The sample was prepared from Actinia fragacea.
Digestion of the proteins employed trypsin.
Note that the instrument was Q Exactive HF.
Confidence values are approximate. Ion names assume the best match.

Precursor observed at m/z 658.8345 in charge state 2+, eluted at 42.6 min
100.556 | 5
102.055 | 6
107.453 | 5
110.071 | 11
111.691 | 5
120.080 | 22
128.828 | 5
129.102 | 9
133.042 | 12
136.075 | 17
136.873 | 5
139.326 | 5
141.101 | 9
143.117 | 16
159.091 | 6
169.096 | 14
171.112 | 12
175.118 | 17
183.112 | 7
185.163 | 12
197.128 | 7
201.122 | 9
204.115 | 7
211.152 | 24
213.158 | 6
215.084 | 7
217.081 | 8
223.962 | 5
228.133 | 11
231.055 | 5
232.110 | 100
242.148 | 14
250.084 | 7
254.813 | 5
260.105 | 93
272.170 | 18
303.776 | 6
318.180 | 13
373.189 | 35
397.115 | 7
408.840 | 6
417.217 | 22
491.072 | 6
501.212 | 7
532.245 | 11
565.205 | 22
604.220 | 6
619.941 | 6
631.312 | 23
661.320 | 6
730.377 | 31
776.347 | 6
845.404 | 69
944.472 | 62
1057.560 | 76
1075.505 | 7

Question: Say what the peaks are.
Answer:
- y1 +R, 175.118
- y3 +QN, 417.217
- y4 +D, 532.245
- y5 +V, 631.312
- y6 +V, 730.377
- y7 +D, 845.404
- y8 +V, 944.472
- y9 +I, 1057.560
- b2 +C(cam)V, 260.105
- b3 +I, 373.189
- a1, 133.042
- a2, 232.110
- internal VI-CO, 185.163
- internal VI, 213.158

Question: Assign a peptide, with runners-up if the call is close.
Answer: C(cam)VIVDVVDQNR
Estimated probability: 0.99

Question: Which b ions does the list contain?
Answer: b2 and b3.

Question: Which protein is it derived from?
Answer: Large ribosomal subunit protein eL14 (LOC116297418, A0A6P8I8S8, Actinia tenebrosa), residues 25 to 35.

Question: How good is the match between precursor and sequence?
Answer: Theoretical m/z = 658.8350, thus error = -0.7 ppm.